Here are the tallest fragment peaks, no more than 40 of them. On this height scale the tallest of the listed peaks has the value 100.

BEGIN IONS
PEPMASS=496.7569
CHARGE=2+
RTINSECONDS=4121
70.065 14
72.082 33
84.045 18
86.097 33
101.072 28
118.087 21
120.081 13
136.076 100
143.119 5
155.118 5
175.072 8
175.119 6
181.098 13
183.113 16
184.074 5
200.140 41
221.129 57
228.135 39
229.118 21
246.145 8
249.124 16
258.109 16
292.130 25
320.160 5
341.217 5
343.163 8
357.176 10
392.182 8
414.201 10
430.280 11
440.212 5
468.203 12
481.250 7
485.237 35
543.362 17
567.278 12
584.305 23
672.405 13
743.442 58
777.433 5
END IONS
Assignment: NLDAAVYQV (99%)
PTMs: none; Elemental formula: C44H69N11O15; Calculated mass: 991.4975 Da; Share of listed intensity explained: 63%; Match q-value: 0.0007; Source protein: CMP-sialic acid transporter (SLC35A1, P78382); Observed mass: 991.499 Da; Residues whose order the peaks leave open: N1-L2
Identified fragments: imm(V) (72.082), imm(Q-NH3) (84.045), imm(L/I) (86.097), imm(Q) (101.072), y1 (118.087), imm(Y) (136.076), a2 (200.140), b2 (228.135), y2-NH3 (229.118), y2 (246.145), int DAA (258.109), int YQ (292.130), b3 (343.163), int DAAV (357.176), y3-NH3 (392.182), b4 (414.201), b5 (485.237), b6-NH3 (567.278), b6 (584.305)

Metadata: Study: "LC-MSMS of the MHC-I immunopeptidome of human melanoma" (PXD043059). Sample from Homo sapiens. A protease was not used on the sample before the peptides were measured. Spectrometer: orbitrap.